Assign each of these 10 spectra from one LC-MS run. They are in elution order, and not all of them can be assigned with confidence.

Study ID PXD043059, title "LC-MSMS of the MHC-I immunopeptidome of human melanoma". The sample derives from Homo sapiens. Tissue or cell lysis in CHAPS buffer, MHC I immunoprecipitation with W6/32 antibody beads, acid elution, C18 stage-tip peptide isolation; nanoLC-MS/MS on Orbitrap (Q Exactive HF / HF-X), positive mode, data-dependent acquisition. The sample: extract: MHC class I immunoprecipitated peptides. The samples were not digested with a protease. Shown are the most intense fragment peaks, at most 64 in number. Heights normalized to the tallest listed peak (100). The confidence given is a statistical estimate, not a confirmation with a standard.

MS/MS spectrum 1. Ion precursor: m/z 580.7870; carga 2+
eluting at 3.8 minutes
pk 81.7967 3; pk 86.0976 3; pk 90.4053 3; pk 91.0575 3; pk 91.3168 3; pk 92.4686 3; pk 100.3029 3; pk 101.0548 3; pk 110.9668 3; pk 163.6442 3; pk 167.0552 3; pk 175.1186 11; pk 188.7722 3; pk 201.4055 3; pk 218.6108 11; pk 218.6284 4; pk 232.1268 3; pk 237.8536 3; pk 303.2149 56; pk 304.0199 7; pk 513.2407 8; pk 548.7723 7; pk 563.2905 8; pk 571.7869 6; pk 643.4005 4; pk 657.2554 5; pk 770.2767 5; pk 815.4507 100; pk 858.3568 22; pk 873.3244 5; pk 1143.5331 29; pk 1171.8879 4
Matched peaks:
y1 +R	175.1186
y2 +K	303.2149
y7	815.4507
b8	858.3568
precursor-H2O++	571.7869
internal PSGRD	513.2407
Sequence: ETDPSGRDKR
Estimated confidence: 0.35
Competing matches: something unlisted, 0.65

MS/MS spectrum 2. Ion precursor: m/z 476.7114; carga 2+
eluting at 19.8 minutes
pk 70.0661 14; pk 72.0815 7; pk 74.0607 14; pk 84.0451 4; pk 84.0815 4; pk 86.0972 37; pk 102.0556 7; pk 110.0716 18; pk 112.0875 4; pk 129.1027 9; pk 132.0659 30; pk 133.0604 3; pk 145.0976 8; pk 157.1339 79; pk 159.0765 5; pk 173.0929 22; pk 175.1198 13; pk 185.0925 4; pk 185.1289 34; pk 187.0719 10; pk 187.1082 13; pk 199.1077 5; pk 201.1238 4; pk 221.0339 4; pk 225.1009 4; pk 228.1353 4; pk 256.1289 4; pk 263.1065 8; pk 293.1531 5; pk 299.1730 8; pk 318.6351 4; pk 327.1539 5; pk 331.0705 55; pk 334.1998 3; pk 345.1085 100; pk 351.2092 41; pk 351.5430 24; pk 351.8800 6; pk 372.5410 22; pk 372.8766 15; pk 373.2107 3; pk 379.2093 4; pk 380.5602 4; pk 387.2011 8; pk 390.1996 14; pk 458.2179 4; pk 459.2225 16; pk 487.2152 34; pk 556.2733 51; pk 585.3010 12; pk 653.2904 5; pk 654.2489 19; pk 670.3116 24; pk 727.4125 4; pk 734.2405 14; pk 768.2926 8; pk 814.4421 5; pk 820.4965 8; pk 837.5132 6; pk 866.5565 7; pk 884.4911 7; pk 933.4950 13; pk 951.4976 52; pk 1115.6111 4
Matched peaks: nothing assigned
Sequence: no peptide assigned

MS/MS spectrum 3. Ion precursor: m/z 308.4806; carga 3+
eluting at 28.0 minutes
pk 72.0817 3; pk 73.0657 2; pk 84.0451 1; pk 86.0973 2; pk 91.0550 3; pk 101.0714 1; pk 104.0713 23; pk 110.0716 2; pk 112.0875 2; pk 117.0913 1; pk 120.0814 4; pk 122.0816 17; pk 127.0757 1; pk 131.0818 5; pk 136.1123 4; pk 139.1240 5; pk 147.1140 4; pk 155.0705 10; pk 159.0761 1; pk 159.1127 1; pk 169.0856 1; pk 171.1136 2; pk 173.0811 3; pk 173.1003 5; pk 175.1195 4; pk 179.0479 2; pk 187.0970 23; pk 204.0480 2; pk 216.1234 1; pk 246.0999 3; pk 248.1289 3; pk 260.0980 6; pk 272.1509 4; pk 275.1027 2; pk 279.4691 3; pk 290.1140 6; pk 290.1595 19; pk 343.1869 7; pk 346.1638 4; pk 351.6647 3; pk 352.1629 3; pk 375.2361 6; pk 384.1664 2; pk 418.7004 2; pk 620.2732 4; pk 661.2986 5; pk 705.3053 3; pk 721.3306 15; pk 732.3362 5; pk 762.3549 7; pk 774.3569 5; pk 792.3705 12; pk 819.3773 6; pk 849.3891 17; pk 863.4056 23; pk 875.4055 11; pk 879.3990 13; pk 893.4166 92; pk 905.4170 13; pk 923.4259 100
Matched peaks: nothing assigned
Sequence: unassigned

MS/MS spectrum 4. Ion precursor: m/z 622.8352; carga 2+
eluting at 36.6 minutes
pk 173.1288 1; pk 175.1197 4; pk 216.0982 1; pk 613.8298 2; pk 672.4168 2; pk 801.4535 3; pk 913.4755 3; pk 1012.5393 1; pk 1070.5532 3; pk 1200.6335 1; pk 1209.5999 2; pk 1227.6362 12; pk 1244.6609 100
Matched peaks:
y1 +R	175.1197
y5	672.4168
y6 +E	801.4535
b2 +NT	216.0982
b9	1070.5532
y7-NH3	913.4755
y8-NH3	1012.5393
precursor-H2O++	613.8298
precursor	1244.6609
Sequence: NTVEERIVER
Estimated confidence: 0.90
Residues whose order the peaks leave open: N1-T2, V3-E4, R6-E9

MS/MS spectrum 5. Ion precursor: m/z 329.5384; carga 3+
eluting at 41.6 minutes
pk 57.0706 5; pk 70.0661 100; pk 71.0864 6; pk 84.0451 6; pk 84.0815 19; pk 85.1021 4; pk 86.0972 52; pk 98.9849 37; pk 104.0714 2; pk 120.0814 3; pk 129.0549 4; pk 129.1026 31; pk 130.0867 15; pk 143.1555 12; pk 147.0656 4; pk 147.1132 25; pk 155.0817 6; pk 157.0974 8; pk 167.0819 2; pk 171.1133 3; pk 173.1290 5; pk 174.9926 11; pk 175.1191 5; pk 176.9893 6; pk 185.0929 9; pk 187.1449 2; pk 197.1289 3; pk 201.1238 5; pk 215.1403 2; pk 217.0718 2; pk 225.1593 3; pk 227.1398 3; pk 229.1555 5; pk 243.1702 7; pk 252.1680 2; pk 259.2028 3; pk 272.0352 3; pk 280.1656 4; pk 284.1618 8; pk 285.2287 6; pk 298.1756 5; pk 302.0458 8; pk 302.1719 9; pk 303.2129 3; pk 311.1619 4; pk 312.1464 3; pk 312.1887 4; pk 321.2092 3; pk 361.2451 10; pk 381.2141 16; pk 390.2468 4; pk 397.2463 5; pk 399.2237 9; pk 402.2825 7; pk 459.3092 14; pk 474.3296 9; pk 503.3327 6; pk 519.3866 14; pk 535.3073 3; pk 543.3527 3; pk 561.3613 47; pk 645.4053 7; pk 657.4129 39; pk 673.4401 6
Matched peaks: nothing assigned
Sequence: not identified

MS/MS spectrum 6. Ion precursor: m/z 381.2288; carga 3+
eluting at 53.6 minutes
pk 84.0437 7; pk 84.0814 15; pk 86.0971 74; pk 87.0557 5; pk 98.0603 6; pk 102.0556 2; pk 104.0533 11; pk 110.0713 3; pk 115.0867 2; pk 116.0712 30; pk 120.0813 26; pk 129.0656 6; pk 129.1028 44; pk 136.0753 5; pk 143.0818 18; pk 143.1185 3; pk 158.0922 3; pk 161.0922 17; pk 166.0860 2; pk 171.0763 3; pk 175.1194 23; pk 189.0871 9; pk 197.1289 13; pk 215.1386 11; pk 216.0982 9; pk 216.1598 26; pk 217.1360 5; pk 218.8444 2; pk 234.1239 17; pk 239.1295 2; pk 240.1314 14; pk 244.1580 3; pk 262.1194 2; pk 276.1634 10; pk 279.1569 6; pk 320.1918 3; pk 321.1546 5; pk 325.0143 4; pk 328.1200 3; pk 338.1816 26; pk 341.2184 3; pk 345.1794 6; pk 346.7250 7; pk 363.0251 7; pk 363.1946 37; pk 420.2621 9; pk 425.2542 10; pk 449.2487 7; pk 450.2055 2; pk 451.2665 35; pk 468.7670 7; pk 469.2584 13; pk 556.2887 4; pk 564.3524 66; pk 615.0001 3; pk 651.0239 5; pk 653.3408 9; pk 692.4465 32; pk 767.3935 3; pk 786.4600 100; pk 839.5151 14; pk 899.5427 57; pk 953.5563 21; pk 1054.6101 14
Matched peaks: nothing assigned
Sequence: unassigned
Some peaks fit a peptide that may have been co-isolated: STNFKLIYR, charge 3, m/z 381.22; its peaks: y1 175.1194, b2 189.0871, y2 338.1816, y3 451.2665, y4 564.3524, y5 692.4465, y6 839.5151, y7 953.5563, y8 1054.6101

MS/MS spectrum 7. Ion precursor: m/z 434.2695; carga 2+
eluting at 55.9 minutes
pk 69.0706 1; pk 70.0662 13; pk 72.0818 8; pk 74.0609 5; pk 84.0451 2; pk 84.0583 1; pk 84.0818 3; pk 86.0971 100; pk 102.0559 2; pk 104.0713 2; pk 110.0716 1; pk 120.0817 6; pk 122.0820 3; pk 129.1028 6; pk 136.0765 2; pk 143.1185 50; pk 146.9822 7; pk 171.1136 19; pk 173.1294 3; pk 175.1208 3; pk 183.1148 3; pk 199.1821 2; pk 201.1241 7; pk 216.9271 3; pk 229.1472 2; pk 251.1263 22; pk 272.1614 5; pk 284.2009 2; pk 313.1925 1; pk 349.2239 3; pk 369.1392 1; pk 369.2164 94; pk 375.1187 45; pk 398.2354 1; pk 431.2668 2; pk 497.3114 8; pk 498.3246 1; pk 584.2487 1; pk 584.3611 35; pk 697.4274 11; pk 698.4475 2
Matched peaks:
y3 +GPV	272.1614
y4 +P	369.2164
y5 +K	497.3114
b2 +SI	201.1241
b2-H2O	183.1148
a2	173.1294
internal IG-CO	143.1185
internal IG	171.1136
imm P	70.0662
imm V	72.0818
imm K-NH3	84.0818
imm L/I	86.0971
Sequence: SIGLKPGPV
Estimated confidence: 0.30
Competing matches: something unlisted, 0.70

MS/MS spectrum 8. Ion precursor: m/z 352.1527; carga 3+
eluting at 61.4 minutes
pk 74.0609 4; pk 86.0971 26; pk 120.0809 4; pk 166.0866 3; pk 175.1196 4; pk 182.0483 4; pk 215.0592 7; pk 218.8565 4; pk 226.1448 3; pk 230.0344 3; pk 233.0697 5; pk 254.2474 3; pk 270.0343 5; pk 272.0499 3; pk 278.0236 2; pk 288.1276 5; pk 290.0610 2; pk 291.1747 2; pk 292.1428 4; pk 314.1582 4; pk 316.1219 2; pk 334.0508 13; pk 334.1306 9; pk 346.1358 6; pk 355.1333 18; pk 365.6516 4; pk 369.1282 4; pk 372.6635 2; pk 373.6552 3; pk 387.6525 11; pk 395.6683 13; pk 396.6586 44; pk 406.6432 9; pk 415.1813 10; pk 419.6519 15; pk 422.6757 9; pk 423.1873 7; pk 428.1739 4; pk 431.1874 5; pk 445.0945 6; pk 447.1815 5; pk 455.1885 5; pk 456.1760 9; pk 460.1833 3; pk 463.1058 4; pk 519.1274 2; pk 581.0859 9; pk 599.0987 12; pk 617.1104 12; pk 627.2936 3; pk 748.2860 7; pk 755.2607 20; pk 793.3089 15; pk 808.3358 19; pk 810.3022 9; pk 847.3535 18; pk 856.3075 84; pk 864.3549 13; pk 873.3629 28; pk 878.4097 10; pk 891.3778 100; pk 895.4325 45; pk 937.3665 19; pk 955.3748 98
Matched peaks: nothing assigned
Sequence: unknown

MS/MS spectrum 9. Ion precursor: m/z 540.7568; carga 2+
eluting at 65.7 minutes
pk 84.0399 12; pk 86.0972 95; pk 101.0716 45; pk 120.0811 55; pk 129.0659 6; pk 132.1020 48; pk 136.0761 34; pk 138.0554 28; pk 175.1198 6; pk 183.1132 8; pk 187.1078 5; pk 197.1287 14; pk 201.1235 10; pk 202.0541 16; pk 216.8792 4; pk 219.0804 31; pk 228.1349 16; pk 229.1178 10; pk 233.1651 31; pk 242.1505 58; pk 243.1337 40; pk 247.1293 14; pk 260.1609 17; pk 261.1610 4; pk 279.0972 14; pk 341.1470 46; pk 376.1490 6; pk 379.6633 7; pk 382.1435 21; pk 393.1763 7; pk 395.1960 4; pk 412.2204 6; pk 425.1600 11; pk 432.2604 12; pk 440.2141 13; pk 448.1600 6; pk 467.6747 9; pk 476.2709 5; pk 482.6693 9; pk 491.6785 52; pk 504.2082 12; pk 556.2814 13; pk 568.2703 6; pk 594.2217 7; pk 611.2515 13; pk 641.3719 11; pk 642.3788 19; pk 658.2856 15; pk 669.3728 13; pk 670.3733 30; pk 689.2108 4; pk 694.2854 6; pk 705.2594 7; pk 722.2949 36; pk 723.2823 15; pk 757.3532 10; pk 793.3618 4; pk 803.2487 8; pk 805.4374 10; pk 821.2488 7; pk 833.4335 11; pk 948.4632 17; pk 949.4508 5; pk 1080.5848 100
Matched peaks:
y1 +L	132.1020
y2 +Q	260.1609
b2 +AM(ox)	219.0804
b3 +Y	382.1435
b5 +PD	594.2217
y2-H2O	242.1505
y2-NH3	243.1337
b6-CH4SO	658.2856
b6-NH3	705.2594
b7-CH4SO	757.3532
internal PDQ	341.1470
internal YPD	376.1490
internal PDQV	440.2141
internal YPDQ	504.2082
internal PDQVQ	568.2703
imm L/I	86.0972
imm Q	101.0716
imm Y	136.0761
Sequence: AM(ox)YPDQVQL
Estimated confidence: 0.90
From protein: F-box only protein 21 (FBXO21, O94952); Residues whose order the peaks leave open: A1-M2, P4-D5, Q6-V7

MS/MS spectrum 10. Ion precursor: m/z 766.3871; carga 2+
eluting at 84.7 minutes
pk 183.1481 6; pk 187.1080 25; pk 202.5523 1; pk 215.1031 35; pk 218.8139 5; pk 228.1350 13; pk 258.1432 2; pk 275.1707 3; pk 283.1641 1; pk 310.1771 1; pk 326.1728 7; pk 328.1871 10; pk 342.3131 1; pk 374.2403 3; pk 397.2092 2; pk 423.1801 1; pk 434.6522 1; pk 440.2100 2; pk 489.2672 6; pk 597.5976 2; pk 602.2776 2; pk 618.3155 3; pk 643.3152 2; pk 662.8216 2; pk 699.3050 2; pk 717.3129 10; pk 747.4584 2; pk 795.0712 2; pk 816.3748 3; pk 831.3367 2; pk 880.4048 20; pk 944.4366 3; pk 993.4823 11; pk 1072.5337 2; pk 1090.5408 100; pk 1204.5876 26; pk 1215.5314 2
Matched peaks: nothing assigned
Sequence: no reliable match